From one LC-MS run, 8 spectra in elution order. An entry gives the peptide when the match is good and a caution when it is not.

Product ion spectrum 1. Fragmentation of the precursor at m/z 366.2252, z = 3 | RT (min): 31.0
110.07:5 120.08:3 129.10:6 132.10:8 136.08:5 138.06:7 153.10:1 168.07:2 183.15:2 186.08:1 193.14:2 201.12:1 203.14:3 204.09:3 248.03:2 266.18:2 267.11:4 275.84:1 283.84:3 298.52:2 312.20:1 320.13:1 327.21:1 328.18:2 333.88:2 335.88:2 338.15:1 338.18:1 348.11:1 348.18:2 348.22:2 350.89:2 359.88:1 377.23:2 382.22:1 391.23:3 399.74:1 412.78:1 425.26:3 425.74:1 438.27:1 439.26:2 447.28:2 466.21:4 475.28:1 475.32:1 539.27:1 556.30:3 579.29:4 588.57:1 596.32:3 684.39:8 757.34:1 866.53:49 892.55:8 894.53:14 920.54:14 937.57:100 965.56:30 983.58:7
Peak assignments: 937.57: a8 | 866.53: a7 | 965.56: b8 | 894.53: b7 | 684.39: b5 | 132.10: y1 | 203.14: y2 | 391.23: b6^2 | 556.30: b4 | 439.26: b7-NH3^2 | 539.27: b4-NH3 | 382.22: b6-H2O^2
Possible identities:
#1 NRREKPLAL: highly likely, 90%
Precursor mass error: +2.3 ppm
Matched intensity: 64%
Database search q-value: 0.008

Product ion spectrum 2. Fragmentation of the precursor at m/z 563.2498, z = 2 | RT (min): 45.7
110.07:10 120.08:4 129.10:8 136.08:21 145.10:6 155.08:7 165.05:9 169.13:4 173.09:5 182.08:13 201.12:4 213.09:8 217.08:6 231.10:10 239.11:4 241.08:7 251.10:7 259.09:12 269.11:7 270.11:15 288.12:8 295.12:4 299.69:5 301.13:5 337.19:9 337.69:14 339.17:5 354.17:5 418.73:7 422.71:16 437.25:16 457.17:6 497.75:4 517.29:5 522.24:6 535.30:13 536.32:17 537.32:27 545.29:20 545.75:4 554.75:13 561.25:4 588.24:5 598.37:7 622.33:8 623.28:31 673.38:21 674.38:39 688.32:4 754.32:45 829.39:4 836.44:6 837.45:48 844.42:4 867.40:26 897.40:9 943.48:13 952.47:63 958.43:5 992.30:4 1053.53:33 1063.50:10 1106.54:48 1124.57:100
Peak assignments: 754.32: y6 | 623.28: y5 | 867.40: y7 | 259.09: b2 | 231.10: a2 | 241.08: b2-H2O | 522.24: y4 | 354.17: b3-H2O | 958.43: b8-H2O | 829.39: b7-H2O
Possible identities:
#1 EEIMTRSEM: almost certain, 98%
Precursor mass error: +0.8 ppm
Matched intensity: 17%
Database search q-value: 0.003
Likely also present: ATDYHVRVY/2 at m/z 562.28, with 173.09: b2 | 182.08: y1 | 288.12: b3 | 437.25: y3 | 536.32: y4 | 588.24: b5 | 673.38: y5 | 836.44: y6

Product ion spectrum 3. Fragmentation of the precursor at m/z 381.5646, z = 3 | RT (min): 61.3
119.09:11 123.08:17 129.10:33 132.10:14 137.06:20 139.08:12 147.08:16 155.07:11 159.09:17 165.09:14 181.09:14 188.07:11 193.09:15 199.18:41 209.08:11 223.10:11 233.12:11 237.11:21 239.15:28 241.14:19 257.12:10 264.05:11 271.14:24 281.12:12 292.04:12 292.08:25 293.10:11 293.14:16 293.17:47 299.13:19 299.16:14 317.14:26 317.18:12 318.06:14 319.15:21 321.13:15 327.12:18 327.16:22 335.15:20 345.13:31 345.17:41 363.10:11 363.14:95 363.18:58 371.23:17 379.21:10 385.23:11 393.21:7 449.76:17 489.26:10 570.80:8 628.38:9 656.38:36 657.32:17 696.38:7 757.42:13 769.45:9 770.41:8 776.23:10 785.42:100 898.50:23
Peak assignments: -
Possible identities: no reliable match

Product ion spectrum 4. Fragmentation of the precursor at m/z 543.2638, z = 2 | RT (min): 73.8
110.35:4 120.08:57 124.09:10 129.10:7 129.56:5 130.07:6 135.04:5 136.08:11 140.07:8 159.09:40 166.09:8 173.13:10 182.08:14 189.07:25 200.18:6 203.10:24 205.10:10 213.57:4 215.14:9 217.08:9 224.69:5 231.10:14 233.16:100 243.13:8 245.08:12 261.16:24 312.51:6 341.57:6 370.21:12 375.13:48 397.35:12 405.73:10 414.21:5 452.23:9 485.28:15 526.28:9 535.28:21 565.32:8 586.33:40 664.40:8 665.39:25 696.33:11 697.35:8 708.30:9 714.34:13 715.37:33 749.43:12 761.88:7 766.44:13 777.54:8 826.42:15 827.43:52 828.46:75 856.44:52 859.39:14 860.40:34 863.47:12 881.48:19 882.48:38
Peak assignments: -
Possible identities: unassigned

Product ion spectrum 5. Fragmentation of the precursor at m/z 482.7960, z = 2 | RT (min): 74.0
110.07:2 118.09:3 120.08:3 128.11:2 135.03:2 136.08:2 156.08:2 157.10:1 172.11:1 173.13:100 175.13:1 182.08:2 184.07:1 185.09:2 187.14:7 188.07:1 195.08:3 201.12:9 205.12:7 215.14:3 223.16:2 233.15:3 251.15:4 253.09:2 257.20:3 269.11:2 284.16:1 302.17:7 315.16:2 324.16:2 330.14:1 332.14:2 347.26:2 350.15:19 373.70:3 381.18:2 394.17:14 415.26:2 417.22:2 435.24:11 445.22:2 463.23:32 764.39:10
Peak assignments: 302.17: y3 | 251.15: b2 | 215.14: y2 | 118.09: y1 | 110.07: Imm-H | 415.26: y4 | 223.16: a2 | 284.16: y3-H2O
Possible identities:
#1 HISVLLSPV: more likely than not, 70%

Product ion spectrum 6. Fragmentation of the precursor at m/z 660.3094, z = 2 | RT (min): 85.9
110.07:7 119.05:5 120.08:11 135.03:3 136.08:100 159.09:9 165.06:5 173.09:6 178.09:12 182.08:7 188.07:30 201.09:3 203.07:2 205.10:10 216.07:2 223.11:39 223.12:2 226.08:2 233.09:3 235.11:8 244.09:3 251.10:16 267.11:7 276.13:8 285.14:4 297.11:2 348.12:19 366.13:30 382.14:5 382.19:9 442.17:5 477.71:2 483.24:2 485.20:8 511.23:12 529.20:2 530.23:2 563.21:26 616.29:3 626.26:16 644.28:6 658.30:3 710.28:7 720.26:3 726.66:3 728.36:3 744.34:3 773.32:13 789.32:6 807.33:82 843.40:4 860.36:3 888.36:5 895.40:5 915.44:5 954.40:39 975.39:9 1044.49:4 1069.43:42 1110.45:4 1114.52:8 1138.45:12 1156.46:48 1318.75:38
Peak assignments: -
Possible identities: no reliable match
Part of the spectrum fits: YSDFPFHEDY/2 at m/z 660.27, with 182.08: y1 | 251.10: b2 | 297.11: y2 | 366.13: b3 | 563.21: y4 | 710.28: y5 | 807.33: y6 | 954.40: y7 | 1069.43: y8 | 1138.45: b9 | 1156.46: y9

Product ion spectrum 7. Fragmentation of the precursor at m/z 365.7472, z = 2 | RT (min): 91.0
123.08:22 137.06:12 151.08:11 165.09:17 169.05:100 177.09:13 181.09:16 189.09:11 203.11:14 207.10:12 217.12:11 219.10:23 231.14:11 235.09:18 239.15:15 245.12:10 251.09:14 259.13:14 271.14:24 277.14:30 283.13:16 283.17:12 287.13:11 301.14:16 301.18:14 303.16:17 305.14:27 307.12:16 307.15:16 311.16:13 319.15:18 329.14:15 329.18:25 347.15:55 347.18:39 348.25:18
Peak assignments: -
Possible identities: none found

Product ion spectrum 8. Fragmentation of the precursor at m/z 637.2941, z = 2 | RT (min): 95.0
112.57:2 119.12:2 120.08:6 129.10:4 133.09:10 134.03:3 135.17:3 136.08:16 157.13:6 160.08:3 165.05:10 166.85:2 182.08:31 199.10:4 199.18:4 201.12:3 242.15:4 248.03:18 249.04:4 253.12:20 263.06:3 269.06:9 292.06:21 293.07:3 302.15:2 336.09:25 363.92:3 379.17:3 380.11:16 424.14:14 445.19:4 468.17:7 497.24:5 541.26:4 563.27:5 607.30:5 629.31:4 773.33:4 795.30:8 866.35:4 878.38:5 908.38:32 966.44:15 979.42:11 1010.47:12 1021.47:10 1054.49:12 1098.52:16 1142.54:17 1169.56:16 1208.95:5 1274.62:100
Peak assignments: -
Possible identities: no peptide assigned

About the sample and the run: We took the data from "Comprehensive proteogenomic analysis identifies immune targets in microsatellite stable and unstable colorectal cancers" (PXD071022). Sample source (organism): Homo sapiens. Was there a digestion step? No, the peptides were measured without protease treatment. Instrument: Orbitrap Ascend.